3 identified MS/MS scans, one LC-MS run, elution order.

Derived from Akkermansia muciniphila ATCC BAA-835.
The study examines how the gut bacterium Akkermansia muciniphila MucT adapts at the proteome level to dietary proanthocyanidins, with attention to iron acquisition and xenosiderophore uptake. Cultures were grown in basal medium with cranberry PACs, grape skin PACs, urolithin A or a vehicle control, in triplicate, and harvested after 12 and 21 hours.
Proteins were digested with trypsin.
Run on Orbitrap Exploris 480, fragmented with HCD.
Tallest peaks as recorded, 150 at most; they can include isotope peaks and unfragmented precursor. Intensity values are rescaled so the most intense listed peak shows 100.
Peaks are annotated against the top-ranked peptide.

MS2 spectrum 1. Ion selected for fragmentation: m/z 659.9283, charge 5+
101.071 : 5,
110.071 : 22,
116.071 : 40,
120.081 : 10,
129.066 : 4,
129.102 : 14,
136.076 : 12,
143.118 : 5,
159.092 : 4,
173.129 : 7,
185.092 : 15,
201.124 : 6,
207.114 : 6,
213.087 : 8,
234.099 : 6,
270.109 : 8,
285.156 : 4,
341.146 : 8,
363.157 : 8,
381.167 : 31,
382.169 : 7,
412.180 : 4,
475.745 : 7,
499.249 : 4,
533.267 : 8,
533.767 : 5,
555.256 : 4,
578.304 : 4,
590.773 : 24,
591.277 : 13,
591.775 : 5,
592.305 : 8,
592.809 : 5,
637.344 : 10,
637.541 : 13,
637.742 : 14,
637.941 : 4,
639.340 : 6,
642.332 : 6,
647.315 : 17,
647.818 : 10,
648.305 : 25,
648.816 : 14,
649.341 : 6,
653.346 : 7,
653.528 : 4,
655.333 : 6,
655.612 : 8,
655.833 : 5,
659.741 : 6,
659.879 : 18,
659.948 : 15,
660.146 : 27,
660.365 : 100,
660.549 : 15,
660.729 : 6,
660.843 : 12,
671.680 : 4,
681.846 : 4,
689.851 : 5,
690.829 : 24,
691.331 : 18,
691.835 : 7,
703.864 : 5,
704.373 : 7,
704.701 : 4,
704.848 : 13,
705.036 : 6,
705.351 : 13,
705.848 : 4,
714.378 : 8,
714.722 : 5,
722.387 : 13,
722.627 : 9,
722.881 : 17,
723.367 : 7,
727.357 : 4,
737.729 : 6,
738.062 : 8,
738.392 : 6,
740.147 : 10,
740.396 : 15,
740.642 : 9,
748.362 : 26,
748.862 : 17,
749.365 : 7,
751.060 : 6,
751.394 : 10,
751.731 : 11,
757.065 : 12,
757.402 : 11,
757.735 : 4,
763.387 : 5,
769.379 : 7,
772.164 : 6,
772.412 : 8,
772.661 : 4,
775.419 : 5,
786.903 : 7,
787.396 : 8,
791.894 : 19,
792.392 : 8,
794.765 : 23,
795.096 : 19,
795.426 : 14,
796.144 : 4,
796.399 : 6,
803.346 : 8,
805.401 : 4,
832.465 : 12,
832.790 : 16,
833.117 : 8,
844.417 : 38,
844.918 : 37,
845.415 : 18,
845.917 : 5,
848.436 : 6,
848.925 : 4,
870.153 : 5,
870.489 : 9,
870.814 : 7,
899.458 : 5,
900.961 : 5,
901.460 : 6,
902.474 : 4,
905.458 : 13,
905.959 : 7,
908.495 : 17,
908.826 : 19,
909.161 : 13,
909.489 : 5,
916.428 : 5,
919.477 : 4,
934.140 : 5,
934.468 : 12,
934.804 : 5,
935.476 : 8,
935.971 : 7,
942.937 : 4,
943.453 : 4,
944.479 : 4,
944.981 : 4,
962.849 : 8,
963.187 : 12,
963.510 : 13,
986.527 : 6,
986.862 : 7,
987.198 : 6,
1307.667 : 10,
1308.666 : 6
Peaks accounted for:
y_1 +P 116.071
y_12^2 648.305
y_13^2 +L 704.848
y_14^2 +S 748.362
y_14^3 499.249
b_3 +GWH 381.167
b_10^2 592.305
b_12^2 +LF 722.387
b_13^2 +E 786.903
b_14^2 +D 844.417
b_15^2 +I 900.961
b_16^2 +S 944.479
y_15-NH3^2 796.399
b_3-H2O 363.157
H immonium 110.071
F immonium 120.081
W immonium 159.092
b_3 13C 382.169
b_10^2 13C 592.809
y_13^2 13C 705.351
y_13^2 13C2 705.848
y_14^2 13C 748.862
y_14^2 13C2 749.365
b_14^2 13C 844.918
b_14^2 13C2 845.415
b_14^2 13C3 845.917
b_15^2 13C 901.460
b_16^2 13C 944.981
Leading candidate: GWHPLLLDNHLFEDISLDDAREHGKEAAP
Estimated probability: 90%
Theoretical neutral mass: 3294.6058 Da
Error: -0.2 ppm
From protein: 4-phytase (Amuc_0145, B2ULU5)

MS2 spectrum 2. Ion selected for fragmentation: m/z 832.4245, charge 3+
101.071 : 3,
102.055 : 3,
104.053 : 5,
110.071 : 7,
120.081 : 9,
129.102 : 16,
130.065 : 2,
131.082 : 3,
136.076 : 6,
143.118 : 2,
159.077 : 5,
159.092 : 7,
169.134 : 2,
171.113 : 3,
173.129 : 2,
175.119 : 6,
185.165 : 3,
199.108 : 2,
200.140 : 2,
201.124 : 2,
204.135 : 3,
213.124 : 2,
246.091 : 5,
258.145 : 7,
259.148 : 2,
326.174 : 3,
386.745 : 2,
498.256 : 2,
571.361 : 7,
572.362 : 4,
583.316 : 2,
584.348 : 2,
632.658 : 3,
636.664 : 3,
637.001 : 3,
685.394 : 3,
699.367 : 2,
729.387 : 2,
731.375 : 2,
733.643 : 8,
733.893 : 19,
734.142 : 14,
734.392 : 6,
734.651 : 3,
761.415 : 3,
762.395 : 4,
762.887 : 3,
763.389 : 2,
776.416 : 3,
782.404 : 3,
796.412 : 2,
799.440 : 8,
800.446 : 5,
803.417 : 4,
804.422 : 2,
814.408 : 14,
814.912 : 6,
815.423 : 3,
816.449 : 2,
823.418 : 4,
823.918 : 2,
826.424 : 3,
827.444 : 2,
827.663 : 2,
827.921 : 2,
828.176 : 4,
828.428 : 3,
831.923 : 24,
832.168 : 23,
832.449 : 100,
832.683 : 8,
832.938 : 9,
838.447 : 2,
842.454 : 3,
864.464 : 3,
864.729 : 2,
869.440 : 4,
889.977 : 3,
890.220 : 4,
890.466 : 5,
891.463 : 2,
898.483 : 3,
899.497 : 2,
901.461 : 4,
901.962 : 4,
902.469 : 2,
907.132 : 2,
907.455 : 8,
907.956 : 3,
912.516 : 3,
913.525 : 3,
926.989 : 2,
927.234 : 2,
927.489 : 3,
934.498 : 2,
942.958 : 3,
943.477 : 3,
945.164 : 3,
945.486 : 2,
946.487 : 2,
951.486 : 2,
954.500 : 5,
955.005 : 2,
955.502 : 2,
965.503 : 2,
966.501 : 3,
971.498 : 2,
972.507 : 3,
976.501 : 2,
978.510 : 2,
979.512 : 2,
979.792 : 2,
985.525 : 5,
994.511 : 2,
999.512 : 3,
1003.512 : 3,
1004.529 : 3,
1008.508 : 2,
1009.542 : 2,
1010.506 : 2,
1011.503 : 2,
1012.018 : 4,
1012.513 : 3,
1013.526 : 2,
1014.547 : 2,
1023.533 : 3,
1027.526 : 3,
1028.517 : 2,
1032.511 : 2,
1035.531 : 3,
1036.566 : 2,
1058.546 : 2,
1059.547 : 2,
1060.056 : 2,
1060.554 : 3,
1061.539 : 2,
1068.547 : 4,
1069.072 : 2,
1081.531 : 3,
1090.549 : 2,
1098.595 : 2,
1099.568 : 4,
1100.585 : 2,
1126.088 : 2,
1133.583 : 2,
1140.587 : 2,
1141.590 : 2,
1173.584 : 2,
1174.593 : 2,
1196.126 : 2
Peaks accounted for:
y_1 +R 175.119
y_7 761.415
y_8 +H 898.483
y_9 +E 1027.526
y_10 +I 1140.587
y_14^2 814.408
y_15^2 +W 907.455
y_16^2 +A 942.958
y_17^2 +I 999.512
y_19^2 +EA 1099.568
b_2 +TP 199.108
b_5 +VEA 498.256
b_9 965.503
y_9-NH3 1010.506
y_12-H2O^2 699.367
y_19-H2O^2 1090.549
a_2 171.113
internal-PVE 326.174
Q immonium 101.071
E immonium 102.055
H immonium 110.071
F immonium 120.081
W immonium 159.092
y_14^2 13C 814.912
y_15^2 13C 907.956
y_9-NH3 13C 1011.503
y_9-NH3 13C2 1012.513
y_10 13C 1141.590
Leading candidate: TPVEAIAWPDQFIEHGSESILR
Estimated probability: 99%
Theoretical neutral mass: 2494.2492 Da
Error: +1.0 ppm
From protein: 1-deoxy-D-xylulose-5-phosphate synthase (dxs, B2UMV1)

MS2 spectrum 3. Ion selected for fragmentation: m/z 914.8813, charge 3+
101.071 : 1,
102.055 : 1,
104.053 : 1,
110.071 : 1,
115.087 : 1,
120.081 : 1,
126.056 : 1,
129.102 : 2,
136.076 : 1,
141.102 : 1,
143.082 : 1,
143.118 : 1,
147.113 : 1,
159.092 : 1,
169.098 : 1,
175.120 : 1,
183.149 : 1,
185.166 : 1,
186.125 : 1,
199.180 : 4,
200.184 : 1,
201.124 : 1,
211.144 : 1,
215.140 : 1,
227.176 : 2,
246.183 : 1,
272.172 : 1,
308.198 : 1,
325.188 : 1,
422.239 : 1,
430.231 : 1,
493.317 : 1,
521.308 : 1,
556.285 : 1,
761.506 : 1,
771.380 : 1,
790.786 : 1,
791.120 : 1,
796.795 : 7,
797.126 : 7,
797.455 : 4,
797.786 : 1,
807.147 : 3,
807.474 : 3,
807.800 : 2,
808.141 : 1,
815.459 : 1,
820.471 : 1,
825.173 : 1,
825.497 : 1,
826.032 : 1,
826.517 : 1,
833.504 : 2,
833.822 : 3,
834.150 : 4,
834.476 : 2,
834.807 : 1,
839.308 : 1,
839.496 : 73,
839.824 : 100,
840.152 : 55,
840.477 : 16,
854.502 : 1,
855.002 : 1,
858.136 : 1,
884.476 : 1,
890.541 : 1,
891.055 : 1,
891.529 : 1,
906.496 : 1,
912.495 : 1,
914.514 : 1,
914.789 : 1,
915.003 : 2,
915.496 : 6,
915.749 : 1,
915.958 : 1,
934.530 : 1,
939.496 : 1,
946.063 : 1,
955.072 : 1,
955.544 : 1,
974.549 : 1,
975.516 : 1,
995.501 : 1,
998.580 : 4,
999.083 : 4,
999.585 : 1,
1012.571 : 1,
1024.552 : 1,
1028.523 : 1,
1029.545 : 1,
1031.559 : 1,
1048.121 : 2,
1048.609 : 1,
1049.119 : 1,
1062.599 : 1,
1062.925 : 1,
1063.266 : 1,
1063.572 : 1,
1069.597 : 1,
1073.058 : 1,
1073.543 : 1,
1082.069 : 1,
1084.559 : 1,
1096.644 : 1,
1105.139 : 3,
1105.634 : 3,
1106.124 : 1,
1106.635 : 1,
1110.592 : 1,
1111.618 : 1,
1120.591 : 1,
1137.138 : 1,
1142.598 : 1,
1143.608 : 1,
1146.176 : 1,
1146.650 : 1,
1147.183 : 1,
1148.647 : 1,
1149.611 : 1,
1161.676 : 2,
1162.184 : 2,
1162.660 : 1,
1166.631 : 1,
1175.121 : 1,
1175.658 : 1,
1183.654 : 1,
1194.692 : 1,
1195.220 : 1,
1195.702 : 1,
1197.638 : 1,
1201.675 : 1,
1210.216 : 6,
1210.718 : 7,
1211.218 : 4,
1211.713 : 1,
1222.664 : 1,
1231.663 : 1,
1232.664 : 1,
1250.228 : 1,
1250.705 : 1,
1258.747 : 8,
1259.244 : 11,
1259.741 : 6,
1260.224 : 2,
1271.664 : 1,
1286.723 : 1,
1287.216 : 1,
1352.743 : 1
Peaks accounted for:
y_1 +K 147.113
y_13^2 761.506
y_14^2 +E 826.032
y_15^2 +E 890.541
y_16^2 +E 955.072
y_17^2 +S 998.580
y_18^2 +V 1048.121
y_19^2 +N 1105.139
y_20^2 +L 1161.676
y_21^2 +P 1210.216
y_22^2 +P 1258.747
y_22^3 839.496
b_2 +LL 227.176
y_1-H2O 129.102
y_16-H2O^2 946.063
y_19-NH3^2 1096.644
y_21-NH3^2 1201.675
y_22-NH3^2 1250.228
a_2 199.180
internal-LPP 308.198
internal-PLN 325.188
internal-PPLN 422.239
internal-PPLNV 521.308
Q immonium 101.071
E immonium 102.055
a_2 13C 200.184
y_22^3 13C 839.824
y_22^3 13C2 840.152
y_17^2 13C 999.083
y_17^2 13C2 999.585
y_19^2 13C 1105.634
y_20^2 13C 1162.184
y_21^2 13C 1210.718
y_21^2 13C2 1211.218
y_21^2 13C3 1211.713
y_22^2 13C 1259.244
y_22^2 13C2 1259.741
Leading candidate: LLPPLNVSEEEIQQALAIIRRVLK
Estimated probability: 90%
Theoretical neutral mass: 2741.6167 Da
Error: +1.9 ppm
From protein: Acetylornithine and succinylornithine aminotransferase (Amuc_0872, B2UQH0)